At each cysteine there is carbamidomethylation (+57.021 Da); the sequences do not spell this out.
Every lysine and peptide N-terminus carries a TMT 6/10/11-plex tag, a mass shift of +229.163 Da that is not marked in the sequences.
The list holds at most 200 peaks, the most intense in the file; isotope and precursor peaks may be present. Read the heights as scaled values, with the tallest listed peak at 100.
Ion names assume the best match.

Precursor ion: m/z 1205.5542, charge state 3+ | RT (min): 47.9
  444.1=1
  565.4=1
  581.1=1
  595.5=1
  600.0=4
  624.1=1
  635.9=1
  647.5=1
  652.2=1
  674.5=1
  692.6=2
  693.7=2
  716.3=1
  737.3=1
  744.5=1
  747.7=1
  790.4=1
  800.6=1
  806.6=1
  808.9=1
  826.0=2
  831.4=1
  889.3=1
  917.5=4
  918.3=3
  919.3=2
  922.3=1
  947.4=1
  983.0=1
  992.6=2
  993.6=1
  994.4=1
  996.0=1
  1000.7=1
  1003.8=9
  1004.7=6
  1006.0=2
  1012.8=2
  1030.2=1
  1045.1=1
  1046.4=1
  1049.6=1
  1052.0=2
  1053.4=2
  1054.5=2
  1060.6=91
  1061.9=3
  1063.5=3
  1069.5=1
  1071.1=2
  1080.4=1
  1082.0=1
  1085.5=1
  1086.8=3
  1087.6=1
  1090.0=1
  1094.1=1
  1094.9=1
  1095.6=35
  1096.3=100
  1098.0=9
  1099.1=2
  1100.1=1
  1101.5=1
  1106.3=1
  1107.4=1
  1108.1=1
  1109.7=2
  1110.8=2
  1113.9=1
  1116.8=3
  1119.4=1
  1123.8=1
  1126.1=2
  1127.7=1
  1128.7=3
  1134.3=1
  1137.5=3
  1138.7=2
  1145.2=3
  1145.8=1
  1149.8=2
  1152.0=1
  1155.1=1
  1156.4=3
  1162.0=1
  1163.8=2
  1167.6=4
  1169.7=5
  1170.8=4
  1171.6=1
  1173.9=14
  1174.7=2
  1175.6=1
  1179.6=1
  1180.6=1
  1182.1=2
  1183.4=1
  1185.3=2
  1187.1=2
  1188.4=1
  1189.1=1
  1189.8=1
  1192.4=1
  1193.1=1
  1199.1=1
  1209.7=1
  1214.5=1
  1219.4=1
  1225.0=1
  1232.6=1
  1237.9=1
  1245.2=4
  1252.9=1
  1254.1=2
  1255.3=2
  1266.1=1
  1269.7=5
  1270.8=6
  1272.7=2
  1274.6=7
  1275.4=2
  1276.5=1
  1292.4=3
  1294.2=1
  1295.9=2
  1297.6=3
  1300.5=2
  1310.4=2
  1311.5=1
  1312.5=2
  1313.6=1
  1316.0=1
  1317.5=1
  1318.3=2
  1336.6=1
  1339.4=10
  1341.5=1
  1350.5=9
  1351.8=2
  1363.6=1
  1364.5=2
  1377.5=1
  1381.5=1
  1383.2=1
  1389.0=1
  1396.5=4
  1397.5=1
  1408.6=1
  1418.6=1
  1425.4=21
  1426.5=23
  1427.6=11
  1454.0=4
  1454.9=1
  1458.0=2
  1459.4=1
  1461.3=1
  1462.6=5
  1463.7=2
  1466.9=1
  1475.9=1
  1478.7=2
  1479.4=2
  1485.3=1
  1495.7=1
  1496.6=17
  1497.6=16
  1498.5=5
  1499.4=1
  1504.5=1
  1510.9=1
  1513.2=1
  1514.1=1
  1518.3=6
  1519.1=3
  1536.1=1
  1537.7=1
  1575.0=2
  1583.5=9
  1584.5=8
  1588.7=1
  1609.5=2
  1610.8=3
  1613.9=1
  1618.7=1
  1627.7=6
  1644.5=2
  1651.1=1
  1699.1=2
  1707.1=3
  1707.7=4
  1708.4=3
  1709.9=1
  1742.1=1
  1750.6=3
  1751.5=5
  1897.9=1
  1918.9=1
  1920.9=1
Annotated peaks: y12 = 1425.4, y13 = 1496.6, y20(2+) = 1173.9, b6 = 917.5, b10 = 1269.7, b16(2+) = 1003.8, b17(2+) = 1060.6, b18(2+) = 1095.6, b26(2+) = 1583.5, b6 13C = 918.3, y12 13C = 1426.5, y13 13C = 1497.6
Sequence: VDTFPQPLAAPQCHTLLAPEMEDNEMSCSP - 0.90
Chemical formula: C151[13C]4H241N38[15N]O52S4
Calculated monoisotopic mass: 3613.6400 Da
Share of listed intensity explained: 35%
Cleavages seen: 6 of 29
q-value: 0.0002
Protein: tRNA (cytidine(32)/guanosine(34)-2'-O)-methyltransferase (FTSJ1, Q9UET6)
Location: 300-329
Taxon: Homo sapiens
Order not fixed by the main ion series: V1-Q6, P7-A10, P11-L16, P19-M26, S27-P30

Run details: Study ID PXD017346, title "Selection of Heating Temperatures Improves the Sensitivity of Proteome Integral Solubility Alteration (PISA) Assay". Sample: Homo sapiens. Sample conditions: material: cell line lysate. Proteins were proteolysed with trypsin. The measurements used Orbitrap Fusion as the mass spectrometer and CID for fragmentation. Fragment masses are of low resolution, good to about 0.5 m/z.